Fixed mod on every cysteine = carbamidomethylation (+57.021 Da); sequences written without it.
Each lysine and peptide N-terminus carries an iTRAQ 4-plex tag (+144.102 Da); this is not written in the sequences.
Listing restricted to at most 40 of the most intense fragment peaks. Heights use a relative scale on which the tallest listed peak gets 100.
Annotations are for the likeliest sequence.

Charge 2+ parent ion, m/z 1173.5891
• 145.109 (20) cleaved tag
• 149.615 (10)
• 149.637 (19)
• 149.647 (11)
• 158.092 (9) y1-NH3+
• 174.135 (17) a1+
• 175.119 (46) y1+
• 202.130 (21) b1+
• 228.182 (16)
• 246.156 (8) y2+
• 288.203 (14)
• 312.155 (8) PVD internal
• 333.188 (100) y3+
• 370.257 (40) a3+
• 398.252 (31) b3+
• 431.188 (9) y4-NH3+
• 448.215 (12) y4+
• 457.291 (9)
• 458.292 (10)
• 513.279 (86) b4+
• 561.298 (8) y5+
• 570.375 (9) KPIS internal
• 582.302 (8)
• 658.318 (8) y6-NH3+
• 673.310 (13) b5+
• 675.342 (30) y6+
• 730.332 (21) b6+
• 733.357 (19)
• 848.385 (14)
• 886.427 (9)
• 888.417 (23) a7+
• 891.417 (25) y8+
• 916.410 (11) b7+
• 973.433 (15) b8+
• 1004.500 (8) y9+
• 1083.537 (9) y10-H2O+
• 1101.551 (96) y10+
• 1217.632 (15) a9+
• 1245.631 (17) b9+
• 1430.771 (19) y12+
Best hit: GPVDCGWGKPISENLDSAR
Conf.: 99%
Mods: only the fixed ones | Error: -1.8 ppm | Backbone bonds with an ion: 16 of 18 | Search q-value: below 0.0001 | Source protein: Sperm acrosome membrane-associated protein 1 (Spaca1, Q9DA48) | Protein positions: 127-145 | Organism: Mus musculus | Precursor neutral mass: 2345.164 Da | Stretches of unproven order: P2-V3, S12-E13

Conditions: This one is from Mus musculus. Experimental condition: material: sperm; itraq mix: Cmtm4 knockout and wild type. Enzymatic digestion was performed using trypsin. Instrument | Q Exactive.